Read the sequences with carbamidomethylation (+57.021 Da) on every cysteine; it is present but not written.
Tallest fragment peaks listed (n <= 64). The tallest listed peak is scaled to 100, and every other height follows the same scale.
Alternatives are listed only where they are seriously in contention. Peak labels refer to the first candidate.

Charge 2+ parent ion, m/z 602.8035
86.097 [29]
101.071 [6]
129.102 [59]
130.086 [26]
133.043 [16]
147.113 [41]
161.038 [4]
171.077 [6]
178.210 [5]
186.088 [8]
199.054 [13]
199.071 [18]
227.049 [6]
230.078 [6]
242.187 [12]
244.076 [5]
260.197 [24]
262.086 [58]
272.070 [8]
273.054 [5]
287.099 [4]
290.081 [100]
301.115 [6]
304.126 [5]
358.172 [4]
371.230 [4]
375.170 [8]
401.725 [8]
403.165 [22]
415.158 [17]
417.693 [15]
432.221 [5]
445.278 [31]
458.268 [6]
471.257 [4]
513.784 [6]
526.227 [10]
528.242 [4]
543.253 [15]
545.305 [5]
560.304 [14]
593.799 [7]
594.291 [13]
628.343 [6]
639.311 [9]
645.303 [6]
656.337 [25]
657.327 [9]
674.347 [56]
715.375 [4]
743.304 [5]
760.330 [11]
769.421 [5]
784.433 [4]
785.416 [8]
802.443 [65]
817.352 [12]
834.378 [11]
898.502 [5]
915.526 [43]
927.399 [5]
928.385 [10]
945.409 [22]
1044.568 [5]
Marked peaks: 147.113 (y1 +K), 260.197 (y2 +I), 445.278 (y4 +GQ), 560.304 (y5 +D), 674.347 (y6 +N), 802.443 (y7 +K), 401.725 (y7^2), 915.526 (y8 +I), 458.268 (y8^2), 1044.568 (y9 +E), 290.081 (b2 +CE), 403.165 (b3 +I), 645.303 (b5 +KN), 760.330 (b6 +D), 817.352 (b7 +G), 945.409 (b8 +Q), 129.102 (y1-H2O), 130.086 (y1-NH3), 242.187 (y2-H2O), 371.230 (y3-NH3), 656.337 (y6-H2O), 657.327 (y6-NH3), 784.433 (y7-H2O), 785.416 (y7-NH3), 898.502 (y8-NH3), 513.784 (y9-H2O^2), 272.070 (b2-H2O), 743.304 (b6-NH3), 927.399 (b8-H2O), 928.385 (b8-NH3), 133.043 (a1), 262.086 (a2), 375.170 (a3), 593.799 (parent-H2O^2), 594.291 (parent-NH3^2), 186.088 (internal GQ), 230.078 (internal ND), 287.099 (internal NDG), 301.115 (internal DGQ), 358.172 (internal KND), 415.158 (internal NDGQ), 471.257 (internal IKND), 86.097 (L/I immonium), 101.071 (Q immonium)
Likeliest peptide: CEIKNDGQIK (confidence 0.99)
PTMs: only the fixed ones; Molecular formula: C49H85N15O18S; Monoisotopic mass: 1203.5918 Da; Error: +0.6 ppm; Matched intensity: 84%; Backbone bonds with an ion: 9 of 9; Order taken from the database: none

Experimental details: Source species: Borreliella burgdorferi. Conditions of this sample: run type: fraction series; strain: B31-5A4; extract: total proteome, high pH reversed-phase fractionation; fraction: fraction 1.